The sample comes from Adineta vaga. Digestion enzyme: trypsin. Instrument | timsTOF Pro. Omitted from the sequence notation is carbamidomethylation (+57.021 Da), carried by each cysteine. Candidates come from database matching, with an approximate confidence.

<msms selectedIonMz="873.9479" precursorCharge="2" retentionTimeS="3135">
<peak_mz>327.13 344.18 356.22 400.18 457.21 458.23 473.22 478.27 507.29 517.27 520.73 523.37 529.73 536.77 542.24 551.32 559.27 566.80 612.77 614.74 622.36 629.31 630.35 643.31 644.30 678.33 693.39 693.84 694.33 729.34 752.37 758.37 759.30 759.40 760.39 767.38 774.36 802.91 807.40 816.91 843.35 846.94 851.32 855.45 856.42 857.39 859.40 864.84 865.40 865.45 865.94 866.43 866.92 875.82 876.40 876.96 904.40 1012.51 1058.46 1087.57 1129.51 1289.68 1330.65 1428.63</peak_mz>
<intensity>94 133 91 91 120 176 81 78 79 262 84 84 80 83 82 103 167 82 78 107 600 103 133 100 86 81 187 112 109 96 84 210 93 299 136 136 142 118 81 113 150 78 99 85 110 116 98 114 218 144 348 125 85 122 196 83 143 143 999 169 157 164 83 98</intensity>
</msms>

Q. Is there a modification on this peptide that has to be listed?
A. No, none to report.

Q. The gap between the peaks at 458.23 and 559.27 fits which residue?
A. Observed 101.04, residue mass 101.05, matched to threonine (T).

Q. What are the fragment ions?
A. 517.27 = y4; 630.35 = y5; 759.40 = y6; 1087.57 = y9; 1289.68 = y11; 344.18 = b3; 458.23 = b4; 559.27 = b5; 774.36 = b7; 855.45 = y7-NH3; 478.27 = y8-H2O²⁺; 693.84 = y12-NH3²⁺; 758.37 = y13-NH3²⁺; 542.24 = b5-NH3; 857.39 = b8-H2O; 865.45 = p-NH3²⁺; 356.22 = int. IEI

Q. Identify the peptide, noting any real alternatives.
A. TLENTTNTIEINDLR
Match confidence: high
Alternative assignments: n/a

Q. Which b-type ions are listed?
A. b3, b4, b5 and b7.

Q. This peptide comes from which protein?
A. Speckle-type POZ protein (EDS130_LOCUS12215, A0A814D378, Adineta ricciae), residues 284 to 298 (not unique: other genes encoding it, 8).

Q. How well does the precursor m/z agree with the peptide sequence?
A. Theory gives m/z 873.9471; the error is then +1.0 ppm.